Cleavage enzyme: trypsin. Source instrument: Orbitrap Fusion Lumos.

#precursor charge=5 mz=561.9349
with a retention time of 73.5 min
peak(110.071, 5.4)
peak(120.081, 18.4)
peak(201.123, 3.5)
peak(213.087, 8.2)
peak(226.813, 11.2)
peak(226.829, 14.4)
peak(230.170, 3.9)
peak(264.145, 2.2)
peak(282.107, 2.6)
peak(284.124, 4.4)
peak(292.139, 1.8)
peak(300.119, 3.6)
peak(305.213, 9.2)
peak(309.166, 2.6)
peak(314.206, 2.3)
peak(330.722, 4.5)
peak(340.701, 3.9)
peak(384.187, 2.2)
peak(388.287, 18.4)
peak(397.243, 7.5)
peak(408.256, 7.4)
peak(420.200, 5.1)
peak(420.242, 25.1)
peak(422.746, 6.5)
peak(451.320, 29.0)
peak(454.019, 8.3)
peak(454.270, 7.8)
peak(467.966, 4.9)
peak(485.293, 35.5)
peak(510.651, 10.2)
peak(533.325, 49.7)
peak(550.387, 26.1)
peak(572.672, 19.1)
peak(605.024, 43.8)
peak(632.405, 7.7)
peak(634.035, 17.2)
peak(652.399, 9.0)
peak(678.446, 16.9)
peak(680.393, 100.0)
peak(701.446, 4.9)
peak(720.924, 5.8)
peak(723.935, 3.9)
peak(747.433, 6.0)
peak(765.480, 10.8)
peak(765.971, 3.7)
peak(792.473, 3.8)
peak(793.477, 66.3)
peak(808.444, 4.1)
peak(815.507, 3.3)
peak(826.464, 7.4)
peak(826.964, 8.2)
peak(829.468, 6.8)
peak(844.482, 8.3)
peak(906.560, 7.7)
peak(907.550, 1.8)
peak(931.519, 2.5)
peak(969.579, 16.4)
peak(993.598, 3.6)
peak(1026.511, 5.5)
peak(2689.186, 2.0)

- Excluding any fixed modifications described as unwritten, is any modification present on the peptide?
  Yes. What should be reported: a TMTpro tag on the N-terminus, a TMTpro tag on K12 and a TMTpro tag on K18.

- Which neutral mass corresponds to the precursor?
  A neutral mass of 2804.638 Da follows from (m/z − 1.00728) × 5.

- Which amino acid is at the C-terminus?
  Lysine, written K.

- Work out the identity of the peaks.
  110.07 = immonium H, 120.08 = immonium F, 201.12 = LS internal, 213.09 = PD internal, 282.11 = SPD-18 internal, 284.12 = PDA internal, 292.14 = PGH internal, 300.12 = SPD internal, 305.21 = intact tag, 314.21 = LLS internal, 408.26 = y4^2, 420.20 = PGHQ internal, 420.24 = b1, 451.32 = y1, 467.97 = y7^3, 485.29 = y6^2, 510.65 = y9^3, 533.33 = b2, 550.39 = y2, 572.67 = y11^3, 605.02 = y12^3, 632.41 = AGAK(+304.21) internal, 634.04 = y13^3, 652.40 = a3, 678.45 = y3, 680.39 = b3, 701.45 = y7^2, 765.48 = y9^2, 792.47 = y10-17^2, 793.48 = b4, 815.51 = y4, 844.48 = PDAGAK(+304.21) internal, 906.56 = b5, 969.58 = y6, 993.60 = b6

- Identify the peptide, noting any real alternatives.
  (+304.21)-DIFLLSPDAGAK(+304.21)PGHQVK(+304.21)
Estimated confidence: 0.99

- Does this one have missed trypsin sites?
  None were missed.

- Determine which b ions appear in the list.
  b1, b2, b3, b4, b5 and b6.

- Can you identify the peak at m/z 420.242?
  m/z 420.242 is labelled b1, which refers to the first residue (D), charge 1+.